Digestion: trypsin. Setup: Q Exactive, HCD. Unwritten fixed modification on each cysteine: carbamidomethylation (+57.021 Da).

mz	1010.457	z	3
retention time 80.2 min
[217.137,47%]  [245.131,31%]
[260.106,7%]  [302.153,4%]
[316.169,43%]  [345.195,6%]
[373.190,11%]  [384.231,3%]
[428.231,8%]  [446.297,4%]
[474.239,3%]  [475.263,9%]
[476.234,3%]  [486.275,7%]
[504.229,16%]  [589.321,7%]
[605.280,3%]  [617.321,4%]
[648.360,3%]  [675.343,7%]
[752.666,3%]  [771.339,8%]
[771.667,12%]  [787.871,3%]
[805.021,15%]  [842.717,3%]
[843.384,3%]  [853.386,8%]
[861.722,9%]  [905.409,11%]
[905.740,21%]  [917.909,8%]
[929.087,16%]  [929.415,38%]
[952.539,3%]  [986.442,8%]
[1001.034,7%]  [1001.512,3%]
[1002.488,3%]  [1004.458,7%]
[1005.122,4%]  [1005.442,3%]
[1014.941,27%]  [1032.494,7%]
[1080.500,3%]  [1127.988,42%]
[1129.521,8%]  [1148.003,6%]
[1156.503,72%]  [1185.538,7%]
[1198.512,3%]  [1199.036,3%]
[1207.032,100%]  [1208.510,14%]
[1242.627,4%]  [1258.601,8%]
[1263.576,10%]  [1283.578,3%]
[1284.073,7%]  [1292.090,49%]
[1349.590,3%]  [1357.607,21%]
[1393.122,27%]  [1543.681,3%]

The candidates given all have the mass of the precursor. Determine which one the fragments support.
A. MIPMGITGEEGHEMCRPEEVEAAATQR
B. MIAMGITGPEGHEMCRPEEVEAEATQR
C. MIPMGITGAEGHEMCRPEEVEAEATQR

B
Matches (b and y ions) = 4 for A, 20 for B and 11 for C.

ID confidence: 0.99
Labelled peaks: 1207.032 [y21(2+)], 1156.503 [y20(2+)], 1292.090 [y23(2+)], 217.137 [a2], 316.169 [b3], 1127.988 [y19(2+)], 929.415 [y25(3+) isotope], 245.131 [b2], 1393.122 [y25(2+)], 1014.941 [y17(2+)], 1357.607 [y24(2+)], 905.740 [y24(3+) isotope], 929.087 [y25(3+)], 504.229 [b5], 905.409 [y24(3+)], 373.190 [internal-IAMG], 1263.576 [y22(2+)], 475.263 [y4], 986.442 [y16(2+)], 853.386 [y14(2+)], 1258.601 [y11], 917.909 [y15(2+)], 260.106 [internal-AMG], 1032.494 [y9], 675.343 [y6], 1004.458 [p-H2O(3+)], 1284.073 [y23-NH3(2+) isotope], 589.321 [a6], 1148.003 [y20-NH3(2+)], 617.321 [b6], 302.153 [internal-MGI], 787.871 [y13(2+)], 476.234 [a5], 1198.512 [y21-NH3(2+)], 1283.578 [y23-NH3(2+)]